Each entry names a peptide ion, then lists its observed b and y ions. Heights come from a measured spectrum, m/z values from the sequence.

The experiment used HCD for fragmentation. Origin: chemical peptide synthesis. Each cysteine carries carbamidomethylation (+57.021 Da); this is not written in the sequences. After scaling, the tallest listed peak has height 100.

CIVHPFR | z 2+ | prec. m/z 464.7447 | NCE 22
175.119:8.4 y1
274.122:67.0 b2
278.653:15.6 y4++
328.187:33.0 y5++
373.190:9.6 b3
419.240:79.5 y3
510.249:42.0 b4
556.299:58.5 y4
655.367:100.0 y5
754.370:10.8 b6

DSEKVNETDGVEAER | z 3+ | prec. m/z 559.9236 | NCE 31
175.119:24.1 y1
203.066:9.3 b2
375.199:33.1 y3
388.183:6.2 y7++
452.206:6.6 b8++
504.241:100.0 y4
559.272:98.9 b5
603.310:15.9 y5
660.331:48.4 y6
673.315:21.2 b6
775.358:51.4 y7
802.358:21.8 b7
876.406:10.8 y8
1075.454:9.3 b10

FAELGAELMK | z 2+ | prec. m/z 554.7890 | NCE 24
147.113:8.3 y1
219.113:85.6 b2
278.153:6.6 y2
324.673:1.4 y6++
348.155:60.3 b3
381.215:1.2 y7++
391.237:5.4 y3
445.736:4.7 y8++
461.239:16.8 b4
481.255:2.1 y9++
518.261:2.5 b5
520.280:8.0 y4
589.298:1.4 b6
591.317:9.4 y5
648.339:100.0 y6
718.341:1.5 b7
761.423:59.3 y7
831.425:2.0 b8
890.465:91.3 y8
961.502:26.2 y9

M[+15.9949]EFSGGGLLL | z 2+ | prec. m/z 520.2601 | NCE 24
132.102:23.0 y1
245.186:34.8 y2
682.250:27.3 b7
795.334:100.0 b8
908.418:19.5 b9

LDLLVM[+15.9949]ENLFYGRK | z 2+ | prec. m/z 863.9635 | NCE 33
147.113:2.0 y1
229.118:30.4 b2
303.214:2.1 y2
342.202:100.0 b3
360.235:19.9 y3
455.286:21.6 b4
523.299:21.3 y4
554.355:5.9 b5
587.290:6.8 y9++
636.824:12.1 y10++
670.367:23.0 y5
693.366:10.9 y11++
701.390:1.7 b6
749.908:11.2 y12++
783.451:11.8 y6
807.421:4.0 y13++
830.433:0.8 b7
897.494:22.2 y7
944.476:1.6 b8
1026.537:28.2 y8
1057.560:0.7 b9
1173.572:36.1 y9
1272.641:23.4 y10
1385.725:5.2 y11
1498.809:0.5 y12

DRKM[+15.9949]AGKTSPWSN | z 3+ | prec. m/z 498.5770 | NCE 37
133.061:100.0 y1
220.093:52.6 y2
272.135:5.5 b2
400.230:7.8 b3
402.213:6.2 b7++
452.737:1.5 b8++
474.233:3.2 y9++
496.253:15.9 b9++
544.779:7.8 b10++
547.266:3.4 b4
618.303:2.2 b5
637.819:7.0 b11++
675.324:3.8 b6
681.335:3.4 b12++
803.419:4.7 b7
904.467:1.7 b8
991.499:4.2 b9

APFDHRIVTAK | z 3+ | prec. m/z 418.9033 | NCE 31
147.113:44.1 y1
169.097:18.3 b2
218.150:10.0 y2
319.198:9.4 y3
412.759:100.0 y7++
470.272:20.6 y8++
519.280:15.7 b9++
543.806:71.1 y9++
592.333:34.4 y10++